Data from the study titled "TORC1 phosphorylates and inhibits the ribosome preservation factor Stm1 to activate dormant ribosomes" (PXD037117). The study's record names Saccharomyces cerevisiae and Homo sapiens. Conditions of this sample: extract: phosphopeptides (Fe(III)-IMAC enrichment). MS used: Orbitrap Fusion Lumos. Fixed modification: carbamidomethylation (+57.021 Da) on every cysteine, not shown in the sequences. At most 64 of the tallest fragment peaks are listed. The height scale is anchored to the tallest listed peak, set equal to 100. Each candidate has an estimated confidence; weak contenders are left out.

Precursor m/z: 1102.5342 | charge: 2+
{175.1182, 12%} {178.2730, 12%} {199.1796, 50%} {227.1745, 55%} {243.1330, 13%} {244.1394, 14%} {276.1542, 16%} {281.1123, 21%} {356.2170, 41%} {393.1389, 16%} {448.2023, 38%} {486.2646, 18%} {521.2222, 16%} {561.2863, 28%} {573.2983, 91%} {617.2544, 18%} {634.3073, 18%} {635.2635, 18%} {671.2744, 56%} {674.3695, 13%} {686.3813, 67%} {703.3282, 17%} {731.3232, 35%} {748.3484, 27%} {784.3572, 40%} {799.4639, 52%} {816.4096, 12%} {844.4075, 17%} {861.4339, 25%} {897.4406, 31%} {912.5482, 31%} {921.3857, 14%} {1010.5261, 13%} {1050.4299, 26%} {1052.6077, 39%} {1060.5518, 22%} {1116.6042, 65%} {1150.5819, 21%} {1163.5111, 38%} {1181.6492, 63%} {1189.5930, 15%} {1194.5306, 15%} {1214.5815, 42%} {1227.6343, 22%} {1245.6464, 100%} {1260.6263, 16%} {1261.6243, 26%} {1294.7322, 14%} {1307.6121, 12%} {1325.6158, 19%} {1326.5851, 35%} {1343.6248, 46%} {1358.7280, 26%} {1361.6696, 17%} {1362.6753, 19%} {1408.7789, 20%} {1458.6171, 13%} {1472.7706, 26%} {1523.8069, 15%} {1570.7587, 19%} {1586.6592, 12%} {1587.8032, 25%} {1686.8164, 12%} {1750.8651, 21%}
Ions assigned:
175.1182: y1
671.2744: y5
784.3572: y6
897.4406: y7
1010.5261: y8
1214.5815: y10
1343.6248: y11
1570.7587: y13
227.1745: b2
356.2170: b3
634.3073: b5
748.3484: b6
861.4339: b7
1194.5306: b10
1307.6121: b11
244.1394: y2-H3PO4
486.2646: y4-H3PO4
573.2983: y5-H3PO4
686.3813: y6-H3PO4
799.4639: y7-H3PO4
912.5482: y8-H3PO4
1116.6042: y10-H3PO4
1150.5819: y10-CH4SO
1245.6464: y11-H3PO4
1325.6158: y11-H2O
1358.7280: y12-H3PO4
1472.7706: y13-H3PO4
1587.8032: y14-H3PO4
1750.8651: y15-H3PO4
731.3232: b6-NH3
844.4075: b7-NH3
199.1796: a2
243.1330: internal LE
393.1389: internal YDN
521.2222: internal LEYD
Likeliest peptide: LLEYDNIEGM[Oxidation]ILLSELS[Phospho]R (confidence 98%)
PTMs: oxidation on M10 and phosphorylation on S17
Elemental formula: C93H155N22O35PS
Calculated monoisotopic mass: 2203.0484 Da
Error: +2.5 ppm
Bond coverage: 11 of 17
Residues whose order the peaks leave open: Y4-D5, G9-M10, S14-S17